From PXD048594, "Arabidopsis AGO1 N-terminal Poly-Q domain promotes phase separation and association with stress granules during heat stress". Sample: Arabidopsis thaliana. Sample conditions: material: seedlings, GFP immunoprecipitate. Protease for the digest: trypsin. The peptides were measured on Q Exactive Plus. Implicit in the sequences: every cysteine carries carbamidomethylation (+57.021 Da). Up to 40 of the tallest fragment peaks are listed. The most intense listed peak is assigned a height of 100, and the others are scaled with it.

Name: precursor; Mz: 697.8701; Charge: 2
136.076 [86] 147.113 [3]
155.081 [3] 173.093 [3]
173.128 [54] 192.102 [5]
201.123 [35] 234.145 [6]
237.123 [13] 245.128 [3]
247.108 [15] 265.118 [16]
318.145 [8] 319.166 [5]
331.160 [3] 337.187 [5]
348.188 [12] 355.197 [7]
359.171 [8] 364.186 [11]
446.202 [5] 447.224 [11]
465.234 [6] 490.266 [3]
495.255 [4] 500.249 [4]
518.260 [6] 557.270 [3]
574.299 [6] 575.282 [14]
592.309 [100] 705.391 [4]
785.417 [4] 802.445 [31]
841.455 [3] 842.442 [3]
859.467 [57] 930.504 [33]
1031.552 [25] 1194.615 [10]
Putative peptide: SLYTAGPLPFNSK (confident)
Elemental formula: C65H99N15O19; Theoretical neutral mass: 1393.7242 Da; Error: +1.1 ppm; Matched intensity: 94%; Backbone bonds with an ion: 11 of 12; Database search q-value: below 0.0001
What each peak is:
y5: 592.309
immonium Y: 136.076
y8: 859.467
a2: 173.128
b2: 201.123
y9: 930.504
y7: 802.445
y10: 1031.552
int. YT: 265.118
int. YT-H2O: 247.108
b6-H2O: 575.282
int. YT-CO: 237.123
y3: 348.188
b3: 364.186
b4-H2O: 447.224
y11: 1194.615
int. PFN: 359.171
y5-H2O: 574.299
b4: 465.234
y2: 234.145
b5-H2O: 518.260
int. PFNS: 446.202
y6: 705.391
y4: 495.255
b8-H2O: 785.417
int. TA: 173.093
y8-NH3: 842.442
int. PF: 245.128
int. GP: 155.081
y3-NH3: 331.160
y8-H2O: 841.455
y1: 147.113